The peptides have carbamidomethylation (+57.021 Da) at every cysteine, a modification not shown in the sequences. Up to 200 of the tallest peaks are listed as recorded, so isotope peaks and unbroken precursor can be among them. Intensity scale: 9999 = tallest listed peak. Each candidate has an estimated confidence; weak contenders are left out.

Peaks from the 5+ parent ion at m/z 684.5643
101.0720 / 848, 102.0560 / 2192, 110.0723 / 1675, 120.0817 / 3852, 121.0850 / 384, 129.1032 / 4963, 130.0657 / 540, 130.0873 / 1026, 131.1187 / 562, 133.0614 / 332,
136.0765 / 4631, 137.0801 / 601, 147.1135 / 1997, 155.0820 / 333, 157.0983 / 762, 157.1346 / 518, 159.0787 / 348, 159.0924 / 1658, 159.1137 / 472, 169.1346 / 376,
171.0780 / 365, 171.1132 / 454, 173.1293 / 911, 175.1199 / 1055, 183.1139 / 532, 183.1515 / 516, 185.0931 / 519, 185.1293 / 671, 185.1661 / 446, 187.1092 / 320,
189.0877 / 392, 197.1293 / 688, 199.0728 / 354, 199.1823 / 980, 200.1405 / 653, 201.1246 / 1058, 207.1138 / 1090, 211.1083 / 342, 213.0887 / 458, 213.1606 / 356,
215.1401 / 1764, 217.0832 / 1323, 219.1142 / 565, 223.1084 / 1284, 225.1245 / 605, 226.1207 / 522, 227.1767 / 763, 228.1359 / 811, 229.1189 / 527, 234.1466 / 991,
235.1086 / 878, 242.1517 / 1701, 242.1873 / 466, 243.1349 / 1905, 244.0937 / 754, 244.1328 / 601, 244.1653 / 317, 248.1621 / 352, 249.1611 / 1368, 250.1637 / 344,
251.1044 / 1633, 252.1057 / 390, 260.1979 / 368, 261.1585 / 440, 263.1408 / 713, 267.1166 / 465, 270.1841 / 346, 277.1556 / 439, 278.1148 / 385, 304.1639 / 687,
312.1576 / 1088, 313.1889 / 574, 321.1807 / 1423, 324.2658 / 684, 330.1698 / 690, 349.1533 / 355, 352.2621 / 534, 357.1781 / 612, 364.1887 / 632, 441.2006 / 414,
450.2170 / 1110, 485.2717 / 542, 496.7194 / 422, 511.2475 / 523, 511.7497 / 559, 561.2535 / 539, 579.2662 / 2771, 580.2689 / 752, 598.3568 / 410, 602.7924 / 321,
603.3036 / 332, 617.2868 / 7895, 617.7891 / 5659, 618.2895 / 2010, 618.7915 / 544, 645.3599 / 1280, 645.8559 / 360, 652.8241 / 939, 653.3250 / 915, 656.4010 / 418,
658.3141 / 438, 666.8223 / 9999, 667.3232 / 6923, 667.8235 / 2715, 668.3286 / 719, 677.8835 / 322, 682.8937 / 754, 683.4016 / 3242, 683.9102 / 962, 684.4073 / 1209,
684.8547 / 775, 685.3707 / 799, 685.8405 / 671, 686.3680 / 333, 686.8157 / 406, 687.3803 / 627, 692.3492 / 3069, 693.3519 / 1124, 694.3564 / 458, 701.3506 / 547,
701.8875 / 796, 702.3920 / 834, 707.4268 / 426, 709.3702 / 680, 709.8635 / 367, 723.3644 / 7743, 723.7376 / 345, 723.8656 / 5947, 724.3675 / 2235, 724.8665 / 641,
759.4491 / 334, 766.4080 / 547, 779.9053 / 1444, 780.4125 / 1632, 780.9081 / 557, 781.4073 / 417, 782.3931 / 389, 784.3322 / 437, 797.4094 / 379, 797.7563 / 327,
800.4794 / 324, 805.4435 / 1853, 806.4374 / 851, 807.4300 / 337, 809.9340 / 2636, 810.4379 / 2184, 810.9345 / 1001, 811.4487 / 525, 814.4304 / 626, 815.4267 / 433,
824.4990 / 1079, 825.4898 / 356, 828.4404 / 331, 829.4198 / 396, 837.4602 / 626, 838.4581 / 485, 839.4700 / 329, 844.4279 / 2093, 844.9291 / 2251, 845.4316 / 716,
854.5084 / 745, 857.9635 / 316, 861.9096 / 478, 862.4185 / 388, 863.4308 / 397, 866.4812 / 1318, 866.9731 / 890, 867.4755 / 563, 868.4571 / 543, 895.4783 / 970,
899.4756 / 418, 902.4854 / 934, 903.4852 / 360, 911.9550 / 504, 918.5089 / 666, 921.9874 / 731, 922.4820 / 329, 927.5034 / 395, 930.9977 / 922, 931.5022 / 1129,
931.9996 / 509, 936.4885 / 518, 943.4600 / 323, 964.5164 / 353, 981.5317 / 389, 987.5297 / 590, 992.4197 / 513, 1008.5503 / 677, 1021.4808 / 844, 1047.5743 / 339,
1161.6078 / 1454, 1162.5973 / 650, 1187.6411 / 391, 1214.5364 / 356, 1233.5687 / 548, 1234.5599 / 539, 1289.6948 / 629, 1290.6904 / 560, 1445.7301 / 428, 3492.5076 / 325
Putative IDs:
- IQAHGDRENPDVLIEISEIKDQLLLEESSK: almost certain, 99%
PTMs: none | Chemical formula: C147H244N40O53 | Share of listed intensity explained: 64% | Backbone bonds with an ion: 21 of 29 | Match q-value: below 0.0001
Peaks accounted for: imm. Q = 101.07, imm. E = 102.06, imm. H = 110.07, y1-18 = 129.10, y1-17 = 130.09, y1 = 147.11, internal IS-28 = 173.13, internal IS-18 = 183.11, internal PD-28 = 185.09, internal VL-28 = 185.17, internal SE-28 = 189.09, internal SE-18 = 199.07, internal LI-28 = 199.18, internal IS = 201.12, internal PD = 213.09, internal VL = 213.16, internal IE-28 = 215.14, internal SE = 217.08, b2-17 = 225.12, internal LI = 227.18, y2 = 234.15, b2 = 242.15, internal IK = 242.19, internal IE = 243.13, internal EN = 244.09, internal KD = 244.13, internal PDV = 312.16, b3 = 313.19, y3 = 321.18, internal EIS = 330.17, internal DQL = 357.18, y4 = 450.22, internal IKDQ = 485.27, b9(2+) = 511.25, b9(2+) isotope = 511.75, y5-18 = 561.25, y5 = 579.27, y5 isotope = 580.27, b11(2+) = 617.29, b11(2+) isotope = 617.79, b11(2+) 2nd isotope = 618.29, b11(2+) 3rd isotope = 618.79, y11(2+) = 645.36, y11(2+) isotope = 645.86, b12-17(2+) = 658.31, b12(2+) = 666.82, b12(2+) isotope = 667.32, b12(2+) 2nd isotope = 667.82, b12(2+) 3rd isotope = 668.33, y6 = 692.35, y6 isotope = 693.35, y6 2nd isotope = 694.36, y12(2+) = 701.89, y12(2+) isotope = 702.39, b13(2+) = 723.36, b13(2+) isotope = 723.87, b13(2+) 2nd isotope = 724.37, b13(2+) 3rd isotope = 724.87, y13(2+) = 766.41, b14(2+) = 779.91, b14(2+) isotope = 780.41, b14(2+) 2nd isotope = 780.91, b14(2+) 3rd isotope = 781.41, y7 = 805.44, y14(2+) = 809.93, y14(2+) isotope = 810.44, y14(2+) 2nd isotope = 810.93, b15(2+) = 844.43, b15(2+) isotope = 844.93, b15(2+) 2nd isotope = 845.43, y15-17(2+) = 857.96, y15(2+) = 866.48, y8 = 918.51, y16-18(2+) = 921.99, y16-18(2+) isotope = 922.48, y16(2+) = 931.00, y16(2+) isotope = 931.50, y16(2+) 2nd isotope = 932.00, y17(2+) = 987.53, b9 = 1021.48, y10 = 1161.61, b11 = 1233.57, y11 = 1289.69, y11 isotope = 1290.69, b13 = 1445.73

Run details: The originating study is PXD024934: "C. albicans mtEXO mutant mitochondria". organism=Candida albicans. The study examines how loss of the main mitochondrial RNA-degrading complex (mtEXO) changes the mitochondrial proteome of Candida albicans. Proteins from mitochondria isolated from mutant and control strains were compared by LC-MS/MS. The sample: material: isolated mitochondria; extract: FASP trypsin digest. The protein sample was treated with trypsin for digestion. Acquisition: HCD on LTQ Orbitrap Elite.